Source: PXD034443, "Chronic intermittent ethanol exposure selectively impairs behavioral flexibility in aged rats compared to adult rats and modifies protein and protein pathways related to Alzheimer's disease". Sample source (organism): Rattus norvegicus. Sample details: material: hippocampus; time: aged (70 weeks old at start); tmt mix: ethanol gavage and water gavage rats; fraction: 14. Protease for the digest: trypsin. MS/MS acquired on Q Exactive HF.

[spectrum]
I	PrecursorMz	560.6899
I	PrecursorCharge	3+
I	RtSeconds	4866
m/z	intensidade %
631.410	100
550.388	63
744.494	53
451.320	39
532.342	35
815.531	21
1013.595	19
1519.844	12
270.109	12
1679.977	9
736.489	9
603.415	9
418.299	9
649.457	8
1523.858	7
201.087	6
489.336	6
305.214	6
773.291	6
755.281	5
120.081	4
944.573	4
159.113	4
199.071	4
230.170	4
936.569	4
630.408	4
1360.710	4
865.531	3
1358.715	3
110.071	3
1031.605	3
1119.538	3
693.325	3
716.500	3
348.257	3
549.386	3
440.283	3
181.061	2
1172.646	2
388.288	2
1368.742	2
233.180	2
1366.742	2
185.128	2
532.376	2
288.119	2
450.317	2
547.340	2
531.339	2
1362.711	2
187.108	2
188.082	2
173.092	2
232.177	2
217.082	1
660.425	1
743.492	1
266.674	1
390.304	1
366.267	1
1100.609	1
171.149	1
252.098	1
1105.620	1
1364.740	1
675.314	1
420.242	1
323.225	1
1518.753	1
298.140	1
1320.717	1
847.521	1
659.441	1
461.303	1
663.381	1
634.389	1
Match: [+304.2071]-LNVIAESVVK[+304.2071]
Match probability: 99%
Runners-up: -
Modified residues: a TMTpro tag on the N-terminus and a TMTpro tag on K10
Elemental formula: C64[13C]14H136N14[15N]4O21
Mass error: +0.0 ppm
Matched intensity: 77%
Cleavages seen: 9 of 9
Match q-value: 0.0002
Taxon: Rattus norvegicus
Fragment matches:
- 451.320: y1
- 550.388: y2
- 649.457: y3
- 736.489: y4
- 865.531: y5
- 936.569: y6
- 418.299: b1
- 532.342: b2
- 631.410: b3
- 744.494: b4
- 815.531: b5
- 944.573: b6
- 1031.605: b7
- 532.376: y2-18
- 847.521: y5-18
- 1013.595: b7-18
- 390.304: a1
- 603.415: a3
- 716.500: a4
- 159.113: internal-SV-28
- 173.092: internal-AE-28
- 185.128: internal-IA
- 187.108: internal-SV
- 199.071: internal-ES-18
- 201.087: internal-AE
- 217.082: internal-ES
- 270.109: internal-AES-18
- 288.119: internal-AES
- 305.214: whole tag